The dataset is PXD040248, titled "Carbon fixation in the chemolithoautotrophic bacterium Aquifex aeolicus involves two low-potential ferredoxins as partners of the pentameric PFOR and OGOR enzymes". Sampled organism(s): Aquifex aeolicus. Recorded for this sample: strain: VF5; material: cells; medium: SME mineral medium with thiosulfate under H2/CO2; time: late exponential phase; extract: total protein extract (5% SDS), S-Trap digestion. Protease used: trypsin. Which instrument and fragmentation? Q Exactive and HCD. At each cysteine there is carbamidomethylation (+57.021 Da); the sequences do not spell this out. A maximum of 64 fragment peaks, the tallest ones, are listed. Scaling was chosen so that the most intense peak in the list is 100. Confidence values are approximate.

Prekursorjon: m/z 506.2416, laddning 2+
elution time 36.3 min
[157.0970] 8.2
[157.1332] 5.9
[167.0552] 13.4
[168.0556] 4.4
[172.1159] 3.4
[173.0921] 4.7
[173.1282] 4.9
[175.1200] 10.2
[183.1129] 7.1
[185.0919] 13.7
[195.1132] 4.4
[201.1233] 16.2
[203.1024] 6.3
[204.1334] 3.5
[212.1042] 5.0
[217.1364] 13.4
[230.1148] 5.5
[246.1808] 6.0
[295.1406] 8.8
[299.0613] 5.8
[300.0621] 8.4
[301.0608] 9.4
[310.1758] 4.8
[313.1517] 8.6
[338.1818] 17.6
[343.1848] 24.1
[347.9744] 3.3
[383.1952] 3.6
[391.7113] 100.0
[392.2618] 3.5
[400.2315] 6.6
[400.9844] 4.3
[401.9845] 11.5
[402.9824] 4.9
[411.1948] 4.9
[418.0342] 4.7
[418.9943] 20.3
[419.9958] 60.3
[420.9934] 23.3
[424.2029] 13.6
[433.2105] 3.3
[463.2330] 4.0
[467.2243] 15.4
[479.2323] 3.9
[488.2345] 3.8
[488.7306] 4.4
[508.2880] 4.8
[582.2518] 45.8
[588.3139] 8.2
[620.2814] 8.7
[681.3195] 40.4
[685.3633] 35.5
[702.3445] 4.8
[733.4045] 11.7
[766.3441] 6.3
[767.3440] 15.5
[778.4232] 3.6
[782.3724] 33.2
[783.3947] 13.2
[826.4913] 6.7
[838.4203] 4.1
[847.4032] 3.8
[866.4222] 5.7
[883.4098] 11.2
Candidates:
1. GATTVDEYR | 99%
Formula: C42H66N12O17 | Cleavages seen: 7 of 8 | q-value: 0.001 | Termini: one end was not made by the enzyme
Peak identities:
[157.0970] 8.2 [unassigned]
[157.1332] 5.9 [unassigned]
[167.0552] 13.4 [unassigned]
[168.0556] 4.4 [unassigned]
[172.1159] 3.4 [unassigned]
[173.0921] 4.7 [unassigned]
[173.1282] 4.9 [unassigned]
[175.1200] 10.2 [y1]
[183.1129] 7.1 [unassigned]
[185.0919] 13.7 [unassigned]
[195.1132] 4.4 [unassigned]
[201.1233] 16.2 [unassigned]
[203.1024] 6.3 [unassigned]
[204.1334] 3.5 [unassigned]
[212.1042] 5.0 [b3-H2O]
[217.1364] 13.4 [unassigned]
[230.1148] 5.5 [b3]
[246.1808] 6.0 [unassigned]
[295.1406] 8.8 [unassigned]
[299.0613] 5.8 [unassigned]
[300.0621] 8.4 [unassigned]
[301.0608] 9.4 [unassigned]
[310.1758] 4.8 [unassigned]
[313.1517] 8.6 [b4-H2O]
[338.1818] 17.6 [y2]
[343.1848] 24.1 [unassigned]
[347.9744] 3.3 [unassigned]
[383.1952] 3.6 [unassigned]
[391.7113] 100.0 [unassigned]
[392.2618] 3.5 [unassigned]
[400.2315] 6.6 [unassigned]
[400.9844] 4.3 [unassigned]
[401.9845] 11.5 [unassigned]
[402.9824] 4.9 [unassigned]
[411.1948] 4.9 [unassigned]
[418.0342] 4.7 [unassigned]
[418.9943] 20.3 [unassigned]
[419.9958] 60.3 [unassigned]
[420.9934] 23.3 [unassigned]
[424.2029] 13.6 [unassigned]
[433.2105] 3.3 [y7-H2O++]
[463.2330] 4.0 [unassigned]
[467.2243] 15.4 [y3]
[479.2323] 3.9 [unassigned]
[488.2345] 3.8 [unassigned]
[488.7306] 4.4 [unassigned]
[508.2880] 4.8 [unassigned]
[582.2518] 45.8 [y4]
[588.3139] 8.2 [unassigned]
[620.2814] 8.7 [unassigned]
[681.3195] 40.4 [y5]
[685.3633] 35.5 [unassigned]
[702.3445] 4.8 [unassigned]
[733.4045] 11.7 [unassigned]
[766.3441] 6.3 [unassigned]
[767.3440] 15.5 [unassigned]
[778.4232] 3.6 [unassigned]
[782.3724] 33.2 [y6]
[783.3947] 13.2 [unassigned]
[826.4913] 6.7 [unassigned]
[838.4203] 4.1 [unassigned]
[847.4032] 3.8 [unassigned]
[866.4222] 5.7 [unassigned]
[883.4098] 11.2 [y7]